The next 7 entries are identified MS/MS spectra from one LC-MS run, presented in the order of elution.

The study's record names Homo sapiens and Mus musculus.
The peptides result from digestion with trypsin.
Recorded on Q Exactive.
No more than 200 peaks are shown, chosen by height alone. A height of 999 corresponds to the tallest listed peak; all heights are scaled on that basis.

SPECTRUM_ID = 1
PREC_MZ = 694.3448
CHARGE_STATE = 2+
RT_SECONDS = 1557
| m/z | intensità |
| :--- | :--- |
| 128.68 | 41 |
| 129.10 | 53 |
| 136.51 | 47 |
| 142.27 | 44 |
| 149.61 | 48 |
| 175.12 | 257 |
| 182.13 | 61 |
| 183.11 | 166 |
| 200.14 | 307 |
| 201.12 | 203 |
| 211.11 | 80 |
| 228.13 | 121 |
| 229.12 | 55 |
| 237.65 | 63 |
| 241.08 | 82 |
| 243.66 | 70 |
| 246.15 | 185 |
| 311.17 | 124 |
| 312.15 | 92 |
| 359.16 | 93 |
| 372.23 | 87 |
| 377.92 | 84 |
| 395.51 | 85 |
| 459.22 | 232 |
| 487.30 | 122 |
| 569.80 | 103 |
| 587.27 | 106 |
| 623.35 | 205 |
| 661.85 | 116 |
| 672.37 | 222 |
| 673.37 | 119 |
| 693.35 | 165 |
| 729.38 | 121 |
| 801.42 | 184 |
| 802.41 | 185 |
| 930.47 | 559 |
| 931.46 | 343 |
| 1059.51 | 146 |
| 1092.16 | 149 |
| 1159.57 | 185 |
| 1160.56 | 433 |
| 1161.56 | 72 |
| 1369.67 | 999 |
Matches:
* QVTQ[Deamidated]EEGQQLAR (confidence 0.95)
Modified residues: deamidation on Q4 | Precursor mass error: +0.8 ppm | Neutral mass: 1386.675 Da
Fragment assignments:
m/z 175.12: y1
m/z 183.11: internal-VT-H2O
m/z 200.14: a2
m/z 201.12: internal-VT
m/z 211.11: b2-NH3
m/z 228.13: b2
m/z 246.15: y2
m/z 311.17: b3-H2O
m/z 312.15: b3-NH3
m/z 487.30: y4
m/z 587.27: b5
m/z 672.37: y6
m/z 801.42: y7
m/z 930.47: y8
m/z 1059.51: y9
m/z 1160.56: y10
m/z 1161.56: y10 M+1

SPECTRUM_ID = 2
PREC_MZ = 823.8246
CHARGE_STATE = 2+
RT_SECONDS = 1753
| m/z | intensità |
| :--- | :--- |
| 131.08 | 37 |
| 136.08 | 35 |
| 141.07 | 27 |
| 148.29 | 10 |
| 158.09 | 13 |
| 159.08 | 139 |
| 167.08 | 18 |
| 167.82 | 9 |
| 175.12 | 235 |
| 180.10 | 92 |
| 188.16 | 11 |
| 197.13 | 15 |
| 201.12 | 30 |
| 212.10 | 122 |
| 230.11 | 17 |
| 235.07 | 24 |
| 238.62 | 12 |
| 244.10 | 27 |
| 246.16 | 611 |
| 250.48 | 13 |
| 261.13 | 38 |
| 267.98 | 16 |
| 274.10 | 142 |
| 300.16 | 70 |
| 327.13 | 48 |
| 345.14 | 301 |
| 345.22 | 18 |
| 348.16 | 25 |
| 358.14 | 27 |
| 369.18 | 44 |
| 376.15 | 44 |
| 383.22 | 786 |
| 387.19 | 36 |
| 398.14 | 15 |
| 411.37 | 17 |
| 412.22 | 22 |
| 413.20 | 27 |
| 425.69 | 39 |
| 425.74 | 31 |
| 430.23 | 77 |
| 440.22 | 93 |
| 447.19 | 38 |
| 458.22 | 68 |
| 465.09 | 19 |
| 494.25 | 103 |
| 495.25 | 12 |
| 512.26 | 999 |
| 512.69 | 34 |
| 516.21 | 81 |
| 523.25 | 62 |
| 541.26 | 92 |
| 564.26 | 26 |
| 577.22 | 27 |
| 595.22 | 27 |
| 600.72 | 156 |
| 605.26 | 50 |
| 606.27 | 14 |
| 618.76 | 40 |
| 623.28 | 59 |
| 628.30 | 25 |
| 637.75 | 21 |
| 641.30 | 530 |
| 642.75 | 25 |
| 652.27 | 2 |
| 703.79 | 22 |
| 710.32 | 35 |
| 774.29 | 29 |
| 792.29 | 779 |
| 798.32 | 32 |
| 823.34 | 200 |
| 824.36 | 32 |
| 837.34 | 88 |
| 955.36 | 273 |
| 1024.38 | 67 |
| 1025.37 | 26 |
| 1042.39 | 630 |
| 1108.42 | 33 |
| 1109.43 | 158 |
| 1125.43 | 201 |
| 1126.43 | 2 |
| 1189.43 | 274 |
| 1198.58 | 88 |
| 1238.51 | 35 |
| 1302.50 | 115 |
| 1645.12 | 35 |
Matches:
* ASADLM[Oxidation]SYC[Trioxidation]EEHAR (confidence 0.90)
Modified residues: oxidation on M6 and trioxidation on C9 | Precursor mass error: -0.1 ppm | Neutral mass: 1645.635 Da
Fragment assignments:
m/z 131.08: a2
m/z 136.08: immonium Y
m/z 141.07: b2-H2O
m/z 158.09: y1-NH3
m/z 159.08: b2
m/z 175.12: y1
m/z 212.10: b3-H2O
m/z 230.11: b3
m/z 235.07: internal-M[Oxidation]S
m/z 246.16: y2
m/z 261.13: internal-LM[Oxidation]
m/z 274.10: internal-SAD
m/z 300.16: internal-ADL
m/z 327.13: b4-H2O
m/z 345.14: b4
m/z 348.16: internal-LM[Oxidation]S
m/z 376.15: internal-DLM[Oxidation]
m/z 383.22: y3
m/z 387.19: internal-SADL
m/z 398.14: internal-M[Oxidation]SY
m/z 430.23: a5
m/z 440.22: b5-H2O
m/z 447.19: internal-ADLM[Oxidation]
m/z 458.22: b5
m/z 494.25: y4-H2O
m/z 495.25: y4-H2O M+1
m/z 512.26: y4
m/z 512.69: y8-H2O++
m/z 541.26: b6-CH4SO
m/z 595.22: y9++
m/z 605.26: b6
m/z 606.27: b6 M+1
m/z 641.30: y5
m/z 642.75: y10-H2O++
m/z 774.29: y6-H2O
m/z 792.29: y6
m/z 837.34: b8-H2O
m/z 955.36: y7
m/z 1024.38: y8-H2O
m/z 1025.37: y8-NH3
m/z 1042.39: y8
m/z 1125.43: y9-CH4SO
m/z 1126.43: y9-CH4SO M+1
m/z 1189.43: y9
m/z 1238.51: y10-CH4SO

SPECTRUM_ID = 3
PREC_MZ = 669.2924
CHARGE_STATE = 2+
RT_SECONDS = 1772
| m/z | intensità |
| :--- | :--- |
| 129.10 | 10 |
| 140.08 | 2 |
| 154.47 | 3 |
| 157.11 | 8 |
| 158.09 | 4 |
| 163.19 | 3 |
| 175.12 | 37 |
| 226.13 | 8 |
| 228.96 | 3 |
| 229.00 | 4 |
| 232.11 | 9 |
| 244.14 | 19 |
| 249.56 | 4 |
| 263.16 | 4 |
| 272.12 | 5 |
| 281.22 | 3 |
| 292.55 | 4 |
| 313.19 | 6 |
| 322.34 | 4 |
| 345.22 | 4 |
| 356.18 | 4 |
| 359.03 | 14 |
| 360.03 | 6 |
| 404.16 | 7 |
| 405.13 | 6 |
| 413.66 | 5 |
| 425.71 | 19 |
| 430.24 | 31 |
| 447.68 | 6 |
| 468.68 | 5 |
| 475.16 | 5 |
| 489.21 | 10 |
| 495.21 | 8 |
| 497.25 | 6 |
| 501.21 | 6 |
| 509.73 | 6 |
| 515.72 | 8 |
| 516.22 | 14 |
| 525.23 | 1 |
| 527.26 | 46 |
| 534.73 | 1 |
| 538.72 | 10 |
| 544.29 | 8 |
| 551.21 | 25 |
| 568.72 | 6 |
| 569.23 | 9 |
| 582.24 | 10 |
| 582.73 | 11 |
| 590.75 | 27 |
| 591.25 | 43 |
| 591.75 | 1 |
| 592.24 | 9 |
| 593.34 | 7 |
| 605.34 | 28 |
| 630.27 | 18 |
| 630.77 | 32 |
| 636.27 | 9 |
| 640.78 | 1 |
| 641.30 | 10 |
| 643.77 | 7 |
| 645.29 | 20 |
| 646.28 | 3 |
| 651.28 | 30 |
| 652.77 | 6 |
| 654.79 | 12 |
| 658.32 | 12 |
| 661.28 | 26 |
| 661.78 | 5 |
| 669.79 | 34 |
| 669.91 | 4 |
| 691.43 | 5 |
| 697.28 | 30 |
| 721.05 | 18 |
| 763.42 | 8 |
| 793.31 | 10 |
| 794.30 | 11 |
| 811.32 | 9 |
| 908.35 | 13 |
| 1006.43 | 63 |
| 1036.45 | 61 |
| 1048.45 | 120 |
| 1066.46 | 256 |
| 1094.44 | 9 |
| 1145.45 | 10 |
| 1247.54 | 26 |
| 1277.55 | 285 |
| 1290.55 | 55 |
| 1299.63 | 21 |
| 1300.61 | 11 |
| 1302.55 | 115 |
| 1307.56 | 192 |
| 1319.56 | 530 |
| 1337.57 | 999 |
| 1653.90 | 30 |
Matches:
* GVDLQENNPASR and a calcium ion in place of two protons (+37.947 Da), position not fixed by the fragments (confidence 0.90)
Neutral mass: 1336.570 Da
Fragment assignments:
m/z 129.10: a2
m/z 157.11: y1-H2O
m/z 158.09: y1-NH3
m/z 175.12: y1
m/z 244.14: y2-H2O
m/z 272.12: b3
m/z 404.16: y7-H2O++
m/z 430.24: y4
m/z 468.68: y8-NH3++
m/z 525.23: y9-NH3++
m/z 527.26: y5-NH3
m/z 544.29: y5
m/z 582.24: y10-H2O++
m/z 582.73: y10-NH3++
m/z 591.25: y10++
m/z 591.75: y10++ M+1
m/z 640.78: y11++
m/z 641.30: y6-NH3
m/z 658.32: y6
m/z 794.30: b7
m/z 908.35: b8
m/z 1048.45: y9-H2O
m/z 1066.46: y9
m/z 1145.45: b11-H2O
m/z 1337.57: precursor

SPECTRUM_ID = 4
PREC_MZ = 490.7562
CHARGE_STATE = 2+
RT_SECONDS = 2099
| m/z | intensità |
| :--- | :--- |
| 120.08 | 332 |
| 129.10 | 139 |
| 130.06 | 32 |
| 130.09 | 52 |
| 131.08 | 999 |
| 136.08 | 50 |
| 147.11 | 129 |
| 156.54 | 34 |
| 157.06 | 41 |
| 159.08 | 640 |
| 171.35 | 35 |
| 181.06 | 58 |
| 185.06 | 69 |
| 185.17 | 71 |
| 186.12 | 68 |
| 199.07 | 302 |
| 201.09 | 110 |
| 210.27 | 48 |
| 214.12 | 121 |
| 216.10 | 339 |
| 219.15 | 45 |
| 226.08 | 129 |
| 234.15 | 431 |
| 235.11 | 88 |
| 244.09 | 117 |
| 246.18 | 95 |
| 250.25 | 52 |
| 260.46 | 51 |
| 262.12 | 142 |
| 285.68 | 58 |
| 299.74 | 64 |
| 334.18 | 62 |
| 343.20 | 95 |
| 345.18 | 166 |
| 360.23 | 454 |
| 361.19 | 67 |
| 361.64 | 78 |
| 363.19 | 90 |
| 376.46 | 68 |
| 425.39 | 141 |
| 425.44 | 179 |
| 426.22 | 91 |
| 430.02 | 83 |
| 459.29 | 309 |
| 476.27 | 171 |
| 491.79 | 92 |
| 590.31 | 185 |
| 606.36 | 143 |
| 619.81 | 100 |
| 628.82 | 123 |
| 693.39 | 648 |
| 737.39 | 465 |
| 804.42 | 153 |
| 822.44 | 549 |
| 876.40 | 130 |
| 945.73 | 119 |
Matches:
* SAESFVNVK (confidence 0.99)
Modified residues: none | Precursor mass error: +0.4 ppm | Neutral mass: 979.498 Da
Fragment assignments:
m/z 120.08: immonium F
m/z 129.10: y1-H2O
m/z 130.09: y1-NH3
m/z 131.08: a2
m/z 147.11: y1
m/z 159.08: b2
m/z 186.12: internal-VN-CO
m/z 201.09: internal-AE
m/z 214.12: internal-VN
m/z 235.11: internal-SF
m/z 246.18: y2
m/z 343.20: y3-NH3
m/z 360.23: y3
m/z 361.19: internal-FVN
m/z 459.29: y4
m/z 606.36: y5
m/z 693.39: y6
m/z 804.42: y7-H2O
m/z 822.44: y7

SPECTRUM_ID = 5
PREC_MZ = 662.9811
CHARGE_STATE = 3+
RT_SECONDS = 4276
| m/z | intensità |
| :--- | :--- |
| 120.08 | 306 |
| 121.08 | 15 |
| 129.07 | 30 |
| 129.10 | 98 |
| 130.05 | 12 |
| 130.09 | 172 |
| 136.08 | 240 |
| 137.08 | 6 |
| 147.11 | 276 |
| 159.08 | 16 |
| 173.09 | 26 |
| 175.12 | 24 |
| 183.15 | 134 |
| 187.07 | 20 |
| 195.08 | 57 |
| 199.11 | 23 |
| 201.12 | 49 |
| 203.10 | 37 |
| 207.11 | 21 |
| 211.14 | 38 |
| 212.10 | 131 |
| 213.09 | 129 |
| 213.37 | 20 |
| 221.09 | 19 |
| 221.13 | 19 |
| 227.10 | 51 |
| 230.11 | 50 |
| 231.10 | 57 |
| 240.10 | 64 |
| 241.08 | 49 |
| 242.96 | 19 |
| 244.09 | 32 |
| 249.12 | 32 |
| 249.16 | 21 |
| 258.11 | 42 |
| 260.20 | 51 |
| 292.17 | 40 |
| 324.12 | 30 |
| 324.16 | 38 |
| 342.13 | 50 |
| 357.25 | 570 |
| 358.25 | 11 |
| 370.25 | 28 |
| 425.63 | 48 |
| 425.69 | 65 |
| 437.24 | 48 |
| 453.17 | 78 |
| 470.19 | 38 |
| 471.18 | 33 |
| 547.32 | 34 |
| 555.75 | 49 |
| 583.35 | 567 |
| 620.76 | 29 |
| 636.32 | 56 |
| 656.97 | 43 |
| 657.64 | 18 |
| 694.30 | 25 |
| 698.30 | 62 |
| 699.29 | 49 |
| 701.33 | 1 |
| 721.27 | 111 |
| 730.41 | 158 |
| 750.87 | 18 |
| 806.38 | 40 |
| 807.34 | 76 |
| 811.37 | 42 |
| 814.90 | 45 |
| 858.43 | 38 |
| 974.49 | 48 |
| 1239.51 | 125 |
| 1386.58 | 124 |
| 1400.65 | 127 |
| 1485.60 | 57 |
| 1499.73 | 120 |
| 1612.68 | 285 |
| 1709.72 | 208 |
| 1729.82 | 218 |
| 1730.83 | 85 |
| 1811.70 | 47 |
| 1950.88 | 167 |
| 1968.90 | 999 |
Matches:
* QETEVELYNEFPEPIK plus a sodium ion in place of a proton (+21.982 Da), site not determined (confidence 0.90)
Neutral mass: 1985.921 Da
Fragment assignments:
m/z 120.08: immonium F
m/z 129.10: y1-H2O
m/z 130.09: y1-NH3
m/z 136.08: immonium Y
m/z 137.08: immonium Y M+1
m/z 147.11: y1
m/z 183.15: internal-PI-CO
m/z 199.11: internal-PE-CO
m/z 203.10: internal-ET-CO
m/z 211.14: internal-PI
m/z 213.09: internal-ET-H2O
m/z 227.10: internal-PE
m/z 230.11: a2
m/z 231.10: internal-ET
m/z 240.10: b2-H2O
m/z 241.08: b2-NH3
m/z 258.11: b2
m/z 260.20: y2
m/z 292.17: y5++
m/z 324.16: internal-PEP
m/z 342.13: b3-NH3
m/z 357.25: y3
m/z 358.25: y3 M+1
m/z 437.24: internal-PEPI
m/z 470.19: b4-H2O
m/z 471.18: b4-NH3
m/z 583.35: y5
m/z 636.32: y10++
m/z 656.97: precursor-H2O+++
m/z 698.30: b6-H2O
m/z 699.29: b6-NH3
m/z 730.41: y6
m/z 806.38: y13-NH3++
m/z 811.37: b7-H2O
m/z 814.90: y13++
m/z 1239.51: b10-H2O
m/z 1386.58: b11-H2O
m/z 1400.65: y11
m/z 1499.73: y12
m/z 1612.68: b13-H2O
m/z 1709.72: b14-H2O
m/z 1729.82: y14
m/z 1730.83: y14 M+1

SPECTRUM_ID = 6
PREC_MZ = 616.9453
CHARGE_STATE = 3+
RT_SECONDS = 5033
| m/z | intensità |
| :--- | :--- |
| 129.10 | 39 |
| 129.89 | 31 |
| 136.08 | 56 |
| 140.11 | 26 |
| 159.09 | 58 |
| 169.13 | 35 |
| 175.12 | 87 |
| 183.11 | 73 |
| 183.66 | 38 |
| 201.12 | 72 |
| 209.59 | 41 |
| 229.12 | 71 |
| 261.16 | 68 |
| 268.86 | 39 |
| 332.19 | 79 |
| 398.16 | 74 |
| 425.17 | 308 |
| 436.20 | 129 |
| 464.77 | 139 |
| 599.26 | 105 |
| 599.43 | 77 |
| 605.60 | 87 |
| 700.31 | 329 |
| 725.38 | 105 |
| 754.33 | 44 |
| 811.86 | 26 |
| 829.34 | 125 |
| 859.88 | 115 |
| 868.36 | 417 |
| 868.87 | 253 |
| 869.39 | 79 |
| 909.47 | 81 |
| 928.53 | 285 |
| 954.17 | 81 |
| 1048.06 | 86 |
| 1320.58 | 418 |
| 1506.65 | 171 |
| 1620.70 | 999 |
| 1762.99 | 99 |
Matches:
* LDNWLNELETYC[Carbamidomethyl]TR plus a sodium ion in place of a proton (+21.982 Da), site not determined (confidence 0.90)
Neutral mass: 1847.814 Da
Fragment assignments:
m/z 136.08: immonium Y
m/z 159.09: immonium W
m/z 175.12: y1
m/z 201.12: a2
m/z 209.59: y3-H2O++
m/z 229.12: b2
m/z 436.20: y3
m/z 599.26: y4
m/z 700.31: y5
m/z 829.34: y6
m/z 868.36: y13++
m/z 1320.58: y10
m/z 1506.65: y11
m/z 1620.70: y12

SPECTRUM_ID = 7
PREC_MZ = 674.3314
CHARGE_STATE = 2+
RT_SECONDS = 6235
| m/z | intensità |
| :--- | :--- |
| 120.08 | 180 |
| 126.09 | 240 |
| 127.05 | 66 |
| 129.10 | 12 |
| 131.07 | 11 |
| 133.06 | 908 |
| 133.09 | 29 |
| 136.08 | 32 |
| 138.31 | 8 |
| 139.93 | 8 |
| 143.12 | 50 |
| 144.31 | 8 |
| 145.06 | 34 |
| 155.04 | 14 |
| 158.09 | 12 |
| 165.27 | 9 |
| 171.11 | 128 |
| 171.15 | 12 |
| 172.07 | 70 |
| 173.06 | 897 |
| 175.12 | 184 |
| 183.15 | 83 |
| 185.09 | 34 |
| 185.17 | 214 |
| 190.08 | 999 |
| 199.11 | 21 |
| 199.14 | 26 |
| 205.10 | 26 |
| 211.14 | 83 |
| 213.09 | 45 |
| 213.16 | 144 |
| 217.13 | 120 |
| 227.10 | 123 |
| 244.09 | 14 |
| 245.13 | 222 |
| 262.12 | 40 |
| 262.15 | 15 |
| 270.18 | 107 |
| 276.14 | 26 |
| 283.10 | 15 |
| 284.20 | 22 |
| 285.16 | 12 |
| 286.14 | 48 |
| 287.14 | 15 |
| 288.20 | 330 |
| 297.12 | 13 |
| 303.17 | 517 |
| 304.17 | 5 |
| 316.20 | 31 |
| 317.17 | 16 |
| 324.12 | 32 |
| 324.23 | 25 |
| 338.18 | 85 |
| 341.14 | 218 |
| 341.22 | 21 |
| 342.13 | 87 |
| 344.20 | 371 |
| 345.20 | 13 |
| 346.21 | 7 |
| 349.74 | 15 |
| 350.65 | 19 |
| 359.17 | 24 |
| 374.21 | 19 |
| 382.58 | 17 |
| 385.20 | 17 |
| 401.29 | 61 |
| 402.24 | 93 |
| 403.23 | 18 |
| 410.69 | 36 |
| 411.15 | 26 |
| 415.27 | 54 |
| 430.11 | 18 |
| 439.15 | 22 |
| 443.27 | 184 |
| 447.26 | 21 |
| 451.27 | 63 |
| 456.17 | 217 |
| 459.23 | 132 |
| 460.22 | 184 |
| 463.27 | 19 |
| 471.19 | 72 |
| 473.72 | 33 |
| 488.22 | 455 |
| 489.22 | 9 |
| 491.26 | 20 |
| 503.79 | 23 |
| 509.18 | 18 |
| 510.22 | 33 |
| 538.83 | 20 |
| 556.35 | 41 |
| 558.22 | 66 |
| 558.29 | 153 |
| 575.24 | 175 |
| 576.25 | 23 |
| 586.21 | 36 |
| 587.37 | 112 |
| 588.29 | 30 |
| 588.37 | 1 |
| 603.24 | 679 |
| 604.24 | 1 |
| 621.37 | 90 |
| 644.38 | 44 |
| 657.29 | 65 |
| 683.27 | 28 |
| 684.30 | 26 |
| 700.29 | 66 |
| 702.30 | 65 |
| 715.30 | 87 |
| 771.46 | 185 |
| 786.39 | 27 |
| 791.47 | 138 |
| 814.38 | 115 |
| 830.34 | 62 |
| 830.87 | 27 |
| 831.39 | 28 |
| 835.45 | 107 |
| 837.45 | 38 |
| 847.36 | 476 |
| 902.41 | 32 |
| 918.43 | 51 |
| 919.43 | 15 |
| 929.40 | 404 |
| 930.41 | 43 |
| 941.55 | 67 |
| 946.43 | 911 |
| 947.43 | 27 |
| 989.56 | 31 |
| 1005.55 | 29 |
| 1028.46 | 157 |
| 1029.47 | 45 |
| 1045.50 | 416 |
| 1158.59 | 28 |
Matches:
* DPENFPFVVLGN (confidence 0.99)
Modified residues: none | Precursor mass error: -1.8 ppm | Neutral mass: 1346.648 Da
Fragment assignments:
m/z 120.08: immonium F
m/z 133.06: y1
m/z 143.12: internal-LG-CO
m/z 171.11: internal-LG
m/z 171.15: internal-VV-CO
m/z 172.07: y2-H2O
m/z 173.06: y2-NH3
m/z 185.09: a2
m/z 185.17: internal-VL-CO
m/z 190.08: y2
m/z 199.11: internal-PE-CO
m/z 199.14: internal-VV
m/z 213.09: b2
m/z 213.16: internal-VL
m/z 217.13: internal-FP-CO
m/z 227.10: internal-PE
m/z 244.09: internal-EN
m/z 245.13: internal-FP
m/z 262.12: internal-NF
m/z 270.18: internal-VLG
m/z 285.16: y3-H2O
m/z 286.14: y3-NH3
m/z 287.14: y3-NH3 M+1
m/z 303.17: y3
m/z 304.17: y3 M+1
m/z 324.12: b3-H2O
m/z 341.14: internal-PEN
m/z 342.13: b3
m/z 344.20: internal-PFV
m/z 345.20: internal-PFV M+1
m/z 346.21: internal-FVV
m/z 385.20: y4-NH3
m/z 402.24: y4
m/z 439.15: b4-NH3
m/z 443.27: internal-PFVV
m/z 456.17: b4
m/z 488.22: internal-PENF
m/z 489.22: internal-PENF M+1
m/z 556.35: internal-PFVVL
m/z 575.24: a5
m/z 576.25: a5 M+1
m/z 586.21: b5-NH3
m/z 603.24: b5
m/z 604.24: b5 M+1
m/z 683.27: b6-NH3
m/z 700.29: b6
m/z 830.34: b7-NH3
m/z 847.36: b7
m/z 918.43: a8
m/z 919.43: a8 M+1
m/z 929.40: b8-NH3
m/z 930.41: b8-NH3 M+1
m/z 946.43: b8
m/z 947.43: b8 M+1
m/z 1028.46: b9-NH3
m/z 1029.47: b9-NH3 M+1
m/z 1045.50: b9
m/z 1158.59: b10